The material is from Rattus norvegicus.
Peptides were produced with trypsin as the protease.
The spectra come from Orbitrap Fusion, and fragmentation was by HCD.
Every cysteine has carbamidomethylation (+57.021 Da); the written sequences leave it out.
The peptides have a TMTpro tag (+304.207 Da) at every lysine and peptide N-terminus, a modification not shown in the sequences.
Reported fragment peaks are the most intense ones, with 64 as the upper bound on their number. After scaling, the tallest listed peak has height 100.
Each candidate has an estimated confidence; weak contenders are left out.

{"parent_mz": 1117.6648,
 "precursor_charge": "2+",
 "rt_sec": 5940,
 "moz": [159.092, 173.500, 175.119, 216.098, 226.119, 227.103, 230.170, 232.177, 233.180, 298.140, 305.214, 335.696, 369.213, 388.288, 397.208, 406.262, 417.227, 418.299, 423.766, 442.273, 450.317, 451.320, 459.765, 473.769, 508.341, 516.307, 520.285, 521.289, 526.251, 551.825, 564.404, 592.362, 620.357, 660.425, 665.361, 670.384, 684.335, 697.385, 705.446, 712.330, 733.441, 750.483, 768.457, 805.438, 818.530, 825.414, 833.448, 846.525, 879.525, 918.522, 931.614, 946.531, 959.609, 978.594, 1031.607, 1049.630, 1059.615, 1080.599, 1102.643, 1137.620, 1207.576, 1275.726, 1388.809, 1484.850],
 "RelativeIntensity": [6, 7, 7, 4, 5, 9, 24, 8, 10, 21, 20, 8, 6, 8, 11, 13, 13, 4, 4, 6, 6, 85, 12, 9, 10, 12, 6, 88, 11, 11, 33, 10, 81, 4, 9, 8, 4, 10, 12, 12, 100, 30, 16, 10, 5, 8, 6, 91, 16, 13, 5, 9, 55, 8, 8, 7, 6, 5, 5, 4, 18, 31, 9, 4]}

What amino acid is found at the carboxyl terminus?
K, lysine.

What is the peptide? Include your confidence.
{"TDVIILPEAVEWIK": "99%"}

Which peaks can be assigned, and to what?
159.092  imm(W)
227.103  internal-PE
298.140  internal-PEA
305.214  cleaved tag
397.208  internal-PEAV
406.262  b1
451.320  y1
521.289  b2
526.251  internal-PEAVE
564.404  y2
592.362  a3
620.357  b3
705.446  a4
712.330  internal-PEAVEW
733.441  b4
750.483  y3
818.530  a5
846.525  b5
879.525  y4
931.614  a6
959.609  b6
978.594  y5
1049.630  y6
1275.726  y8
1388.809  y9
1484.850  b11
Further peaks fit a co-eluting peptide: HLDYLIQATNETNVNIPQMADTLFER/3 at m/z 1117.57, with y1 175.119, y5 665.361, b3 670.384, b4 833.448, b5 946.531, b6 1059.615, y10 1207.576